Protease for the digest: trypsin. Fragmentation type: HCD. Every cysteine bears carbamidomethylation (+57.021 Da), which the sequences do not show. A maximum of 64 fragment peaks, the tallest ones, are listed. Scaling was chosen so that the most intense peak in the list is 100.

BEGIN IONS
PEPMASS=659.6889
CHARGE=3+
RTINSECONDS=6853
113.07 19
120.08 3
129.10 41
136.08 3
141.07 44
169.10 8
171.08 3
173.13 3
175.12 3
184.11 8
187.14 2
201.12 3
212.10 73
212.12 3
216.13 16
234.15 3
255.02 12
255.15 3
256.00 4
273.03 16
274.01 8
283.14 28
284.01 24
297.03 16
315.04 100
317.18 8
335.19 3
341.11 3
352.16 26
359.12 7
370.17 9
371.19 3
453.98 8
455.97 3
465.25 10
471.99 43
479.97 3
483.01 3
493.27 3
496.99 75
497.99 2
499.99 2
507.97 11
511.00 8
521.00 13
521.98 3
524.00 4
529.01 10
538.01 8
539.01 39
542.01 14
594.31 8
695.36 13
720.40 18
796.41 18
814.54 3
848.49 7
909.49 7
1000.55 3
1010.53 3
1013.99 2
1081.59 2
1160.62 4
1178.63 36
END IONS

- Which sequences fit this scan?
  [Carbamyl]-PAASITSKPATLTTTSATSK (prob. 0.99)

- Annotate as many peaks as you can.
  y2 at 234.15 | y3 at 335.19 | y5 at 493.27 | y6 at 594.31 | y7 at 695.36 | y8 at 796.41 | y9 at 909.49 | y10 at 1010.53 | y12 at 1178.63 | b1 at 141.07 | b2 at 212.10 | b3 at 283.14 | b4 at 370.17 | y1-H2O at 129.10 | y2-H2O at 216.13 | y3-H2O at 317.18 | y12-H2O at 1160.62 | b4-H2O at 352.16 | b5-H2O at 465.25 | a1 at 113.07 | a2 at 184.11 | a3 at 255.15

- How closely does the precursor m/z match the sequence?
  The m/z calculates to 659.6881, so the error is +1.1 ppm.

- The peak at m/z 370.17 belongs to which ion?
  The ion observed at m/z 370.17 is b4. It represents the first 4 residues (PAAS), charge 1+.